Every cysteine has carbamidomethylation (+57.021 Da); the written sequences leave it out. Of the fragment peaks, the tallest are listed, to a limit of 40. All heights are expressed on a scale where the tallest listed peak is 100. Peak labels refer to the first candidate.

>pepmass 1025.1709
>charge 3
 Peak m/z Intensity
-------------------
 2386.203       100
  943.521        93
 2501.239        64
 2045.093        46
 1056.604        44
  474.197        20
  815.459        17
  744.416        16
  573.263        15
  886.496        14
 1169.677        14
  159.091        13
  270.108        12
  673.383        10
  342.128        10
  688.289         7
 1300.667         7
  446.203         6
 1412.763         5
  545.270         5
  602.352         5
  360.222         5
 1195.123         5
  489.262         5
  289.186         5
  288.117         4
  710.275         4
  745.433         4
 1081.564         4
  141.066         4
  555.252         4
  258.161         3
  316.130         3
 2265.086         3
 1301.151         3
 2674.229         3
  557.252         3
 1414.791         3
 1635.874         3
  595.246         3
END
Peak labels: {"289.186": "y3 +AAK", "360.222": "y4 +A", "489.262": "y5 +E", "602.352": "y6 +I", "673.383": "y7 +A", "744.416": "y8 +A", "815.459": "y9 +A", "886.496": "y10 +A", "943.521": "y11 +G", "1056.604": "y12 +L", "1169.677": "y13 +L", "1412.763": "y15 +NE", "2045.093": "y21", "2386.203": "y24 +PED", "2501.239": "y25 +D", "1300.667": "y26²⁺ +V", "288.117": "b3 +GTE", "474.197": "b4 +W", "573.263": "b5 +V", "688.289": "b6 +D", "141.066": "b2-H2O", "270.108": "b3-H2O", "555.252": "b5-H2O", "446.203": "a4", "545.270": "a5", "316.130": "int. EW", "342.128": "int. DPE", "159.091": "imm(W)"}
Proposed sequence: GTEWVDPEDPTVIAENELLGAAAAIEAAAK with a sodium ion in place of a proton (+21.982 Da); the site is not settled (probable, 90%)
Protein's organism: Homo sapiens

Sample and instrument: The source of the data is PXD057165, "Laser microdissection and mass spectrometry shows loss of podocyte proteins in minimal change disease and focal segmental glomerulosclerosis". Organism of origin: Homo sapiens. The sample: material: kidney glomeruli (laser-microdissected, FFPE biopsy); clinical group: membranous nephropathy. The proteins underwent trypsin digestion. The peptides were measured on Q Exactive.